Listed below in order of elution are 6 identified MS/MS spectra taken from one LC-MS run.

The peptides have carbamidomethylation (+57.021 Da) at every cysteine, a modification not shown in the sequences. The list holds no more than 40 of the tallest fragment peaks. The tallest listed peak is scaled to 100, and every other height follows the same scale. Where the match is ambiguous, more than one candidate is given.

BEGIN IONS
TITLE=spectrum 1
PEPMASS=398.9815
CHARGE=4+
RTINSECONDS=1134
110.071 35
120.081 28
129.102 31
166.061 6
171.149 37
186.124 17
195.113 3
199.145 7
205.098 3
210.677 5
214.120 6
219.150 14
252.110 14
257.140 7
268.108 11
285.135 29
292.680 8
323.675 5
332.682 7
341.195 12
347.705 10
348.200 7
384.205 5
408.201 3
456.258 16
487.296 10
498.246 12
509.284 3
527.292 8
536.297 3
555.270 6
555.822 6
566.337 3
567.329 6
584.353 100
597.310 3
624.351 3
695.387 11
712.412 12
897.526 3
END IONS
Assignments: {"H immonium": 110.071, "F immonium": 120.081, "y1-H2O": 129.102, "a2": 171.149, "internal GK": 186.124, "b2": 199.145, "internal NV": 214.120, "internal HN": 252.110, "internal FH-CO": 257.140, "internal FH": 285.135, "y5++": 292.680, "internal PSR": 341.195, "y6-H2O++": 347.705, "y6-NH3++": 348.200, "internal VFH": 384.205, "internal HNVG": 408.201, "y4": 487.296, "internal VFHN": 498.246, "y10++": 555.822, "y5-H2O": 566.337, "y5-NH3": 567.329, "y5": 584.353, "b5": 597.310, "y11++": 624.351, "y6-NH3": 695.387, "y6": 712.412, "y8": 897.526}
Proposed sequence: VVFHNVGKQPSRPK (0.99)

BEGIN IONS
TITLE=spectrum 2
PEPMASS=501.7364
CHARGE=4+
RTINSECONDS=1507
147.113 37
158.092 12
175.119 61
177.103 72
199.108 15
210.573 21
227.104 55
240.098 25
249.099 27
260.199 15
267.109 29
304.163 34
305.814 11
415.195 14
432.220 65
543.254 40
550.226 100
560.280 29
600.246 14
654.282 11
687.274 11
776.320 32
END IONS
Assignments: {"y1-NH3": 158.092, "y1": 175.119, "a2": 177.103, "internal PE-CO": 199.108, "internal PE": 227.104, "internal EH-H2O": 249.099, "internal EH": 267.109, "y2": 304.163, "y3-NH3": 415.195, "y3": 432.220, "y4-NH3": 543.254, "y4": 560.280, "b5": 600.246, "b6": 687.274}
Proposed sequence: GFEHESKPEFQQQQER (0.90)

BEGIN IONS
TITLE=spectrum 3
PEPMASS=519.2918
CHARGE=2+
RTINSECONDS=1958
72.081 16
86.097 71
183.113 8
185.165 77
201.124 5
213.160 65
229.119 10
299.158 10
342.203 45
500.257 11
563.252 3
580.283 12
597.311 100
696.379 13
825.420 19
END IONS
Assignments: {"V immonium": 72.081, "L/I immonium": 86.097, "a2": 185.165, "internal VE-CO": 201.124, "b2": 213.160, "internal VE": 229.119, "y6++": 299.158, "b3": 342.203, "y5": 500.257, "y6-NH3": 580.283, "y6": 597.311, "y7": 696.379, "y8": 825.420}
Proposed sequence: IVEVPGGPNR (0.90)

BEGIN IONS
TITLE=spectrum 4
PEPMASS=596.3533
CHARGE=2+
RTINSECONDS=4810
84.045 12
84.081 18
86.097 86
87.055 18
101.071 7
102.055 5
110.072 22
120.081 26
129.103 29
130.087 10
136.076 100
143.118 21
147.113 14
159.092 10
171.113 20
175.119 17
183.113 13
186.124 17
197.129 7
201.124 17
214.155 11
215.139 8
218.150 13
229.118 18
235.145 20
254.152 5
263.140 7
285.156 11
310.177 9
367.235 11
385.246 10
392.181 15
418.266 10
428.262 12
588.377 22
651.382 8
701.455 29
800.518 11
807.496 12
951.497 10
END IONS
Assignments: {"K-NH3 immonium": 84.081, "L/I immonium": 86.097, "y1-H2O": 129.103, "y1-NH3": 130.087, "Y immonium": 136.076, "internal LG-CO": 143.118, "y1": 147.113, "internal LG": 171.113, "internal LT-H2O": 197.129, "a2": 201.124, "internal LT": 215.139, "y2": 218.150, "b2": 229.118, "internal YV-CO": 235.145, "internal YV": 263.140, "internal LGLT": 385.246, "b3": 392.181, "y4": 418.266, "y6": 588.377, "y7": 701.455, "y8": 800.518}
Proposed sequence: LDYVLGLTVAK (0.99)

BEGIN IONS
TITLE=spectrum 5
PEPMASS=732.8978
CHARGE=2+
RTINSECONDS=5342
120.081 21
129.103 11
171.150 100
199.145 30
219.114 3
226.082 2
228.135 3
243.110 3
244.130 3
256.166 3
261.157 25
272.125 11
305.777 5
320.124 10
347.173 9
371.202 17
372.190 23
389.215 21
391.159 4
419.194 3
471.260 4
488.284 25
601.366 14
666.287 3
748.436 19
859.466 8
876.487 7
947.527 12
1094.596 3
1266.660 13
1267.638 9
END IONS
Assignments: {"F immonium": 120.081, "y1-H2O": 129.103, "a2": 171.150, "b2": 199.145, "internal FA": 219.114, "internal VQ": 228.135, "internal QN": 243.110, "y2-NH3": 244.130, "b3": 256.166, "y2": 261.157, "internal VGD": 272.125, "internal GDF": 320.124, "internal FAQ": 347.173, "y3-H2O": 371.202, "y3-NH3": 372.190, "y3": 389.215, "internal GDFA": 391.159, "internal VGDF": 419.194, "y4-NH3": 471.260, "y4": 488.284, "y5": 601.366, "y6": 748.436, "y7-NH3": 859.466, "y7": 876.487, "y8": 947.527, "y9": 1094.596, "y11": 1266.660}
Proposed sequence: VVGDFAQFLVQNK (0.99)

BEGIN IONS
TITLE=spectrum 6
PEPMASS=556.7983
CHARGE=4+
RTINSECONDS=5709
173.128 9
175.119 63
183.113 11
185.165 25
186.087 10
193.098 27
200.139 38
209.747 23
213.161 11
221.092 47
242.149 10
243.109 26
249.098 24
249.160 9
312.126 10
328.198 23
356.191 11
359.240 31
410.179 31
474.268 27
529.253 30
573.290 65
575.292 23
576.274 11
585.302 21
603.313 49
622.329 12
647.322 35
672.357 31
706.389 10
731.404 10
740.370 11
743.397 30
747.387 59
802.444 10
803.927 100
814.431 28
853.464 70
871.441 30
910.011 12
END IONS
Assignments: {"y1": 175.119, "internal LV-CO": 185.165, "internal AN": 186.087, "a2": 193.098, "internal LV": 213.161, "b2": 221.092, "internal GAN": 243.109, "internal GANL": 356.191, "y10++": 647.322, "b7": 731.404, "y12++": 747.387, "y13++": 803.927, "y14++": 853.464, "y7": 871.441, "y15++": 910.011}
Proposed sequence: YGANLVLSIHERPTGFFFR (0.90)

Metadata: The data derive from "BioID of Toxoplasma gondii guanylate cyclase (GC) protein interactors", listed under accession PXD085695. Origin (species): Toxoplasma gondii RH. Conditions of this sample: strain: RH; material: tachyzoites (purified from human foreskin fibroblasts); treatment: biotin 160 µM; time: 18 h; medium: D10 medium on human foreskin fibroblasts; extract: streptavidin pull-down of biotinylated proteins, on-bead trypsin digest. Proteins were proteolysed with trypsin. For these measurements the instrument was Q Exactive.